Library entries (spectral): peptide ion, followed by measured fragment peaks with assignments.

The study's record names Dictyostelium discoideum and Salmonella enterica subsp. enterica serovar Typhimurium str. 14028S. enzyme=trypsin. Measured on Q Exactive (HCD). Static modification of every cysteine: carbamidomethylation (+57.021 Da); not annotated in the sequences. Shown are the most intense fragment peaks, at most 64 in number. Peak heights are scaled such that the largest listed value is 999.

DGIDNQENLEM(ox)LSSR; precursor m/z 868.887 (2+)
    1451.6255; 252 y12
    1387.6296; 133
    1338.6122; 142
    1336.5825; 196
    1272.5900; 113
    1223.5533; 59
    1222.5739; 257 y10
    1205.5302; 161 y10-NH3
    1158.5725; 269 y10-CH4SO
    1141.5309; 65
    1094.5122; 785 y9
    1076.4838; 120
    1049.6041; 69
    1048.6051; 62
    1030.5114; 536 y9-CH4SO
    1012.4993; 67
    1006.5203; 235
    999.4299; 151 b9
    965.4686; 825 y8
    902.4609; 129
    901.4737; 411 y8-CH4SO
    851.4315; 373 y7
    787.4238; 192 y7-CH4SO
    738.3435; 793 y6
    674.3441; 344 y6-CH4SO
    643.2621; 114 b6
    626.2394; 305 b6-NH3
    609.3011; 531 y5
    545.3046; 240 y5-CH4SO
    515.2087; 276 b5
    498.1804; 152 b5-NH3
    480.2422; 152
    470.2390; 60
    462.2665; 552 y4
    401.1647; 250 b4
    399.1958; 174
    383.1562; 129 b4-H2O
    382.1701; 124
    372.1523; 65 int. NQE
    358.1333; 68 int. DNQ
    349.1816; 999 y3
    341.1070; 69
    300.1289; 406
    286.1383; 312 b3
    283.1019; 144
    262.1503; 453 y2
    258.1440; 142 a3
    243.1077; 151 int. NQ
    230.0761; 71 int. DN
    229.1176; 113 int. ID
    226.0807; 65
    218.1487; 72
    189.0973; 189
    185.0548; 120
    175.1183; 219 y1
    173.0547; 60 b2
    147.1122; 64
    144.0757; 127
    143.1174; 70
    136.0751; 67
    130.0860; 62
    129.1016; 73
    127.0497; 112
    101.0707; 72 Q immonium
ID confidence: 99%

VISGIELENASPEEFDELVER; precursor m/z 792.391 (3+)
    1349.6084; 85 y11
    1338.7401; 80
    1264.5679; 54
    1262.5885; 880 y10
    1209.7031; 189
    1166.5187; 168
    1165.5406; 250 y9
    1147.5282; 56 y9-H2O
    1138.6685; 150
    1037.4817; 180
    1036.4945; 430 y8
    1027.5328; 71 b10 isotope
    1026.5348; 58 b10
    1018.4832; 49 y8-H2O
    1011.6312; 167
    1009.6384; 999
    955.4973; 66 b9
    907.4451; 360 y7
    855.4093; 46
    841.4600; 140 b8
    814.3867; 64
    797.3663; 57
    761.3707; 161
    760.3828; 341 y6
    718.4091; 238
    712.4233; 52 b7
    675.3096; 145 y11++
    670.4559; 135
    645.3550; 323 y5
    631.7985; 620 y10++
    622.7881; 84 y10-H2O++
    599.3328; 198 b6
    574.2500; 260
    546.2539; 58
    516.3094; 187 y4
    500.3487; 58
    500.2746; 66
    445.2058; 67
    442.2966; 51
    427.1807; 212
    403.2284; 178 y3
    387.1869; 59 int. SGIE
    374.1687; 194
    357.2122; 146 b4
    356.1431; 307 int. PEE
    304.1593; 81 y2
    298.1735; 73
    298.1386; 150
    258.1437; 81 int. ISG
    245.1277; 183
    243.1324; 84 int. IE
    240.1344; 49 int. ISG-H2O
    227.1018; 682 int. PE
    217.1322; 177
    215.1382; 56 int. IE-CO
    213.1593; 264 b2
    199.1065; 261 int. PE-CO
    185.1642; 699 a2
    183.1490; 57
    175.1183; 264 y1
    133.0600; 212
    129.1017; 51
    120.0807; 302 F immonium
    110.0712; 69
ID confidence: 99%

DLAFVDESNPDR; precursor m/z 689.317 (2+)
    1150.5013; 87
    1149.5192; 220 y10
    1078.4764; 486 y9
    997.4025; 22
    931.4062; 690 y8
    925.4381; 113
    914.3854; 27 y8-NH3
    832.3384; 902 y7
    832.1860; 32
    815.3111; 33 y7-NH3
    717.3104; 296 y6
    699.3011; 42 y6-H2O
    588.2691; 275 y5
    582.2056; 22
    501.2388; 89 y4
    447.2224; 155 b4
    433.2074; 41 int. AFVD
    419.2265; 33 a4
    387.1992; 178 y3
    370.1693; 44 y3-NH3
    362.1697; 40 int. FVD
    318.0919; 28
    300.1540; 980 b3
    300.0797; 27
    267.1092; 22
    258.1430; 29
    247.1458; 30
    245.0756; 30 int. DE
    243.1327; 29
    229.1172; 999 b2
    229.0942; 38
    228.1344; 27
    227.1748; 23
    227.1400; 25
    225.1250; 22
    219.1481; 94
    219.1128; 151 int. AF
    218.1489; 25
    215.1387; 25
    213.0868; 23 int. PD
    201.1224; 871 a2
    200.1391; 40
    191.1175; 163 int. AF-CO
    190.0513; 29
    187.1074; 26
    185.1288; 26 int. LA
    183.1130; 29
    175.1185; 300 y1
    170.0923; 37
    159.0759; 26
    157.1330; 34 int. LA-CO
    147.1123; 128
    145.1005; 22
    136.0745; 134
    131.0846; 29
    130.0856; 39
    129.1018; 320
    120.0805; 356 F immonium
    119.0853; 25
    116.0704; 22
    112.0865; 24 R-NH3 immonium
    105.0698; 29
    103.4911; 23
    100.8258; 22
ID confidence: 99%

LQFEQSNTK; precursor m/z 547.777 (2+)
    982.4614; 22
    981.4449; 52
    964.4330; 182 y8-NH3
    881.3741; 38
    853.4036; 999 y7
    835.3912; 82 y7-H2O
    818.3674; 23
    810.3699; 66
    809.3686; 36
    768.2859; 22
    707.3163; 68
    706.3353; 245 y6
    689.3043; 57 y6-NH3
    688.3215; 70 y6-H2O
    671.2921; 21
    663.3233; 40
    577.2933; 188 y5
    560.2692; 146 y5-NH3
    559.2817; 70 y5-H2O
    530.2504; 50
    488.2470; 66
    482.2292; 273 y8-H2O++
    473.2252; 146
    472.2513; 22
    449.2354; 248 y4
    432.2033; 45 y4-NH3
    416.1568; 44
    405.1740; 68 int. QFE
    389.2158; 41 b3
    362.2035; 102 y3
    333.1222; 57
    316.1867; 21
    315.1115; 62
    305.1383; 69
    277.1176; 44 int. FE
    259.1077; 40 int. FE-H2O
    249.1223; 25 int. FE-CO
    248.1600; 76 y2
    248.1375; 23
    242.1494; 672 b2
    240.0974; 44
    231.1117; 88
    225.1230; 289 y4++
    215.1394; 35
    214.1547; 48 a2
    208.0963; 153
    204.0795; 20
    197.1288; 38
    187.1437; 21
    185.1646; 40
    178.0531; 43
    175.1185; 82
    173.1280; 42
    159.1125; 38
    147.1126; 111 y1
    143.1178; 194
    136.0752; 45
    131.1178; 619
    130.0862; 76 y1-NH3
    129.1020; 127 y1-H2O
    120.0807; 150 F immonium
    110.0713; 20
    102.0552; 41 E immonium
    101.0710; 68 Q immonium
ID confidence: 99%